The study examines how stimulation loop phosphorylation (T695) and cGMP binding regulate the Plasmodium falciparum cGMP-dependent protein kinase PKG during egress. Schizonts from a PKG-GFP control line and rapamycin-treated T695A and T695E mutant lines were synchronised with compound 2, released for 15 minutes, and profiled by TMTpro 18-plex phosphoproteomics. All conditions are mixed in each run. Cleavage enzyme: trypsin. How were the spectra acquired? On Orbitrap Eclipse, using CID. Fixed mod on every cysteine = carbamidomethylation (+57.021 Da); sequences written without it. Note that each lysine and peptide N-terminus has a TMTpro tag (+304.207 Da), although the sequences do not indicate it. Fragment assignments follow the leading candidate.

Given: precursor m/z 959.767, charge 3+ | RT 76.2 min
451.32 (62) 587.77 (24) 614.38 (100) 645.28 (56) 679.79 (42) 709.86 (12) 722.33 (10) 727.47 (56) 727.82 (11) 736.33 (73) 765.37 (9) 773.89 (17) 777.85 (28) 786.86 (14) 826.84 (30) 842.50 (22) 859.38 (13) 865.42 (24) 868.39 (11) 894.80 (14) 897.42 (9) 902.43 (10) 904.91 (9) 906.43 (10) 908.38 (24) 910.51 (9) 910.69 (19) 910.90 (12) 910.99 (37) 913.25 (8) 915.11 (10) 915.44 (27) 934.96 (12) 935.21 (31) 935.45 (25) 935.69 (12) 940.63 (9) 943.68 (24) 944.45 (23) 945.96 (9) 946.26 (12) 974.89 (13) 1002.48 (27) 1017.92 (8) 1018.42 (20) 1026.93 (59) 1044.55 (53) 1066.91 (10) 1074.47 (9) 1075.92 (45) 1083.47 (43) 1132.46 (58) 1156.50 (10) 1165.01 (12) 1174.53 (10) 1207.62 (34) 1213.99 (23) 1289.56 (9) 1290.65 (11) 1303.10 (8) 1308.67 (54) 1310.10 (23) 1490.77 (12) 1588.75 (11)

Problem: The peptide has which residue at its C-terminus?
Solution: K, that is, lysine.

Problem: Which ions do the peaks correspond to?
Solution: 614.38 -> y2; 736.33 -> b11-H3PO4 2+; 451.32 -> y1; 1026.93 -> b16-H3PO4 2+; 1132.46 -> b17 2+; 727.47 -> y3; 645.28 -> b9 2+; 1308.67 -> y8; 1044.55 -> y6; 1075.92 -> b16 2+; 1083.47 -> b17-H3PO4 2+; 679.79 -> b10-H3PO4 2+; 1207.62 -> y7; 826.84 -> b12-H2O 2+; 1002.48 -> b6; 587.77 -> b8 2+; 908.38 -> b13-H2O 2+; 865.42 -> b5; 1213.99 -> b18 2+; 842.50 -> y4; 786.86 -> b12-H3PO4 2+; 974.89 -> b14 2+; 1490.77 -> y10-H3PO4; 1165.01 -> b18-H3PO4 2+; 1588.75 -> y10; 868.39 -> b13-H3PO4 2+; 1290.65 -> y8-H2O; 1174.53 -> b8; 1066.91 -> b16-H2O 2+; 1289.56 -> b9

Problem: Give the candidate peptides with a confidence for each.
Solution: MNNNSHGDDS(ph)ITYDSDIYK (99%)

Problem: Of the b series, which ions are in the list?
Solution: b5, b6, b8, b9, b14, b16, b17 and b18.

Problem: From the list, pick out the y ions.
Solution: y1, y2, y3, y4, y6, y7, y8 and y10.

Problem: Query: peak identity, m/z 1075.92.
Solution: The peak at m/z 1075.92 is b16 2+: the first 16 residues (MNNNSHGDDSITYDSD), charge 2+.

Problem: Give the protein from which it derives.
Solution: Ankyrin-repeat protein, putative (PF3D7_0627100, C6KTA7), residues 797 to 815.